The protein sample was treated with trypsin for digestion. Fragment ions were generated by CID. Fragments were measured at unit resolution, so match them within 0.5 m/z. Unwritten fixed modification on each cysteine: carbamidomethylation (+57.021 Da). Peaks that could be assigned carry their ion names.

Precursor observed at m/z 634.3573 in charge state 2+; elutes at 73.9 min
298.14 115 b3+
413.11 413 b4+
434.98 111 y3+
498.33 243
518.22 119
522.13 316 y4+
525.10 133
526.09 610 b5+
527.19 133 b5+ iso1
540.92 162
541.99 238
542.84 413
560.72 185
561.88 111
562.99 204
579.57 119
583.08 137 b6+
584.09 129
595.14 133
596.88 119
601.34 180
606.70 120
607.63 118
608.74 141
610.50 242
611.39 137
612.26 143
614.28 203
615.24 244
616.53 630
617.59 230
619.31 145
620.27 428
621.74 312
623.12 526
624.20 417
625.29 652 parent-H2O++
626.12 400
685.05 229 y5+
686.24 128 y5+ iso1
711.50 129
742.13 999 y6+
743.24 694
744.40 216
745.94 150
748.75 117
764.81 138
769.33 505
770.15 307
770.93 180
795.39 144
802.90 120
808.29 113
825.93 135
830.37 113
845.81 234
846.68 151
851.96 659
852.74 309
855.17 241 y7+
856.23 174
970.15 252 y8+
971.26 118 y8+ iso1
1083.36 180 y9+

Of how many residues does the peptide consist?
It has 11 residues.

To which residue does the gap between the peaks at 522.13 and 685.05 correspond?
Spacing 162.92 -> tyrosine (Y), residue mass 163.06.

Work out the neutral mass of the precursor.
It comes to 1266.700 Da, via (m/z − 1.00728) × 2.

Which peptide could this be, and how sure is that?
LAIDIGYSFLR
Conf.: very high, 99%
Competing matches: none close

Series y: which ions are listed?
y3, y4, y5, y6, y7, y8 and y9.

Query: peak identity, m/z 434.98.
What appears at m/z 434.98 is y3+, namely the last 3 residues (FLR), charge 1+.